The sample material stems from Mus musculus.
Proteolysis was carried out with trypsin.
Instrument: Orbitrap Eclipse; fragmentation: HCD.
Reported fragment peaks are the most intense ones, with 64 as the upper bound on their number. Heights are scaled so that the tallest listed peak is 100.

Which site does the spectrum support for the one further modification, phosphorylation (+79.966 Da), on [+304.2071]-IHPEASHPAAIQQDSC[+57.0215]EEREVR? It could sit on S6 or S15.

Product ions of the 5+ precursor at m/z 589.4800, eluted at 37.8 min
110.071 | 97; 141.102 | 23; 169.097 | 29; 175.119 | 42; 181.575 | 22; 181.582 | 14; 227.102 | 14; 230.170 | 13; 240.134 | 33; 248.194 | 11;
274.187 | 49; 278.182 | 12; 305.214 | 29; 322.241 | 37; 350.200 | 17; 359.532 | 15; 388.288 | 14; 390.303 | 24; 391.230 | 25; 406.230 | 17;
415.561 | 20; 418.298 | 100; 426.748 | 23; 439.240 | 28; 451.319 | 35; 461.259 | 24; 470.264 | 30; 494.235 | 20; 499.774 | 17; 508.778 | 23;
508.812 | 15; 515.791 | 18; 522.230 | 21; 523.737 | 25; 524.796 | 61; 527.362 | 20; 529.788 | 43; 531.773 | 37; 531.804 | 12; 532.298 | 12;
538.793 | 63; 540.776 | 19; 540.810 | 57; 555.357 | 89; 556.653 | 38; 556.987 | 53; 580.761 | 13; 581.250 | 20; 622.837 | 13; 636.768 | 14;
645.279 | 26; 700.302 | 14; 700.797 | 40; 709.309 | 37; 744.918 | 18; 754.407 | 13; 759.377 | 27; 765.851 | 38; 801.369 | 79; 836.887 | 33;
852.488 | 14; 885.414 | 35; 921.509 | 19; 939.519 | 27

Supporting ion data: b10+++ at 439.240, b6++ at 470.264 and b7++ at 538.793. Fit: S15, not S6. Localized to S15: [+304.2071]-IHPEASHPAAIQQDS[+79.9663]C[+57.0215]EEREVR.

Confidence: confident
Peaks accounted for: imm. H at 110.071, internal PA-CO at 141.102, internal PA at 169.097, y1+ at 175.119, internal PE at 227.102, internal PAA at 240.134, y2+ at 274.187, b2++ at 278.182, cleaved tag at 305.214, b7+++ at 359.532, a1+ at 390.303, b4++ at 391.230, b9+++ at 415.561, b1+ at 418.298, b5++ at 426.748, b10+++ at 439.240, b6-H2O++ at 461.259, b6++ at 470.264, internal PEASH at 522.230, y8-H3PO4++ at 523.737, a2+ at 527.362, b7-H2O++ at 529.788, b7++ at 538.793, b2+ at 555.357, y9-H3PO4++ at 581.250, b9++ at 622.837, y10-H3PO4++ at 645.279, y11-H3PO4++ at 709.309, y12-H3PO4++ at 765.851, y13-H3PO4++ at 801.369, y14-H3PO4++ at 836.887, b5+ at 852.488, y15-H3PO4++ at 885.414, b6-H2O+ at 921.509, b6+ at 939.519